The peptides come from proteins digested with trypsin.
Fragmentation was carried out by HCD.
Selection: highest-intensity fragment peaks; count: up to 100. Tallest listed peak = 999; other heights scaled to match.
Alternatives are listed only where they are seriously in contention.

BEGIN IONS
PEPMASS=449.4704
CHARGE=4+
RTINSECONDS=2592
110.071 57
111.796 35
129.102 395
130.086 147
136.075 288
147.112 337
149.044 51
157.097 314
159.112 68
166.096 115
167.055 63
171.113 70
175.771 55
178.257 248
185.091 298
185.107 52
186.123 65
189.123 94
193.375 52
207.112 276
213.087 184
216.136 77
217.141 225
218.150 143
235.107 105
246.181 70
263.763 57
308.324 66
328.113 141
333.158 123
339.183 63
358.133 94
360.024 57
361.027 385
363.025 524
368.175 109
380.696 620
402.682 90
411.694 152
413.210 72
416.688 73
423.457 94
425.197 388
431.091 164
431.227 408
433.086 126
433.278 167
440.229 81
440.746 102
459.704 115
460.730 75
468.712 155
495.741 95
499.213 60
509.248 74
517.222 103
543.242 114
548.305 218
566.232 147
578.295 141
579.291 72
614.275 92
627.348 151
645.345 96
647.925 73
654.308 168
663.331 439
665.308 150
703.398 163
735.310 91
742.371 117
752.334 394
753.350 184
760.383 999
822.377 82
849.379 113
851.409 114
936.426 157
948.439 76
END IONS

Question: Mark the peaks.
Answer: 147.112 is y1 +K | 218.150 is y2 +A | 433.278 is y4 +SK | 217.141 is y4++ | 548.305 is y5 +D | 663.331 is y6 +D | 760.383 is y7 +P | 380.696 is y7++ | 185.091 is b2 +SP | 579.291 is b6 | 822.377 is b8 +NE | 411.694 is b8++ | 936.426 is b9 +N | 468.712 is b9++ | 129.102 is y1-H2O | 130.086 is y1-NH3 | 742.371 is y7-H2O | 402.682 is b8-H2O++ | 459.704 is b9-H2O++ | 509.248 is b10-H2O++ | 157.097 is a2 | 328.113 is int PDD | 543.242 is int PDDSK | 614.275 is int PDDSKA | 110.071 is H immonium

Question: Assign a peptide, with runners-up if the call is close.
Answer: SPSVAHNENVPDDSKAK (99%)

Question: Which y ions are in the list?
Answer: y1, y2, y4, y5, y6 and y7.

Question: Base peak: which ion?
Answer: You are looking at y7 at m/z 760.383, which corresponds to the last 7 residues (PDDSKAK), charge 1+.